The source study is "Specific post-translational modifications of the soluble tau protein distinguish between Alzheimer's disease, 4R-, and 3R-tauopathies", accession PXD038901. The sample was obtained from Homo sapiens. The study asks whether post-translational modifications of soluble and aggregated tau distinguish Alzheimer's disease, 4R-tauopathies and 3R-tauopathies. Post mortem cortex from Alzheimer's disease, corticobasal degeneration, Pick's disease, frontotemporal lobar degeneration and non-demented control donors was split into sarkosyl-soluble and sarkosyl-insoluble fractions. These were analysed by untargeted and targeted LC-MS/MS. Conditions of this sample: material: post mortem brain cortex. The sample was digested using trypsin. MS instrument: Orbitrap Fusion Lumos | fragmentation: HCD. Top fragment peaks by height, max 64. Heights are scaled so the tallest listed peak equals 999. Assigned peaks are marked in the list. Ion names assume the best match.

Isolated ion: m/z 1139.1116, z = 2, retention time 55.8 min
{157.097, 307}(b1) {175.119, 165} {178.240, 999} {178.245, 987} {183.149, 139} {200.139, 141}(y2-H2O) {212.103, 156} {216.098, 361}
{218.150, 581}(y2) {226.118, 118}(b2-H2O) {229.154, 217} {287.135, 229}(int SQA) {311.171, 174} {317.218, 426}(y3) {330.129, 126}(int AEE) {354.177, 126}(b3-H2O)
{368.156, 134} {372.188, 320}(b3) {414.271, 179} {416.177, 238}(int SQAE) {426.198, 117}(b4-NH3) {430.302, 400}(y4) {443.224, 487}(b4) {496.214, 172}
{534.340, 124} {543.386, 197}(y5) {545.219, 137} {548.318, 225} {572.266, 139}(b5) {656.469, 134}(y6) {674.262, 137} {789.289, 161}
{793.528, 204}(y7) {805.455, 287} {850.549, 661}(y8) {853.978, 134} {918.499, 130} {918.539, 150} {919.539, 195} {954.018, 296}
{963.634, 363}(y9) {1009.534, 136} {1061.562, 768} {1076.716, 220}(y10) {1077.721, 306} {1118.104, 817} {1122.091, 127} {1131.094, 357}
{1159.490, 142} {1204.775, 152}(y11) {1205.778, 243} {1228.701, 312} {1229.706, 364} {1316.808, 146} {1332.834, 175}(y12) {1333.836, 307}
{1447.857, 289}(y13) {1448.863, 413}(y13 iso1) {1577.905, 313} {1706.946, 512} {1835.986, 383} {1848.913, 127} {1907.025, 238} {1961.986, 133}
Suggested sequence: [Carbamyl]-ISQAEEEDQQLLGHLLLVAK
Certainty: highly likely, 90%
Other contenders: nothing close
Modifications: carbamylation on the N-terminus | Monoisotopic mass: 2276.2012 Da | Cleavages seen: 16 of 19 | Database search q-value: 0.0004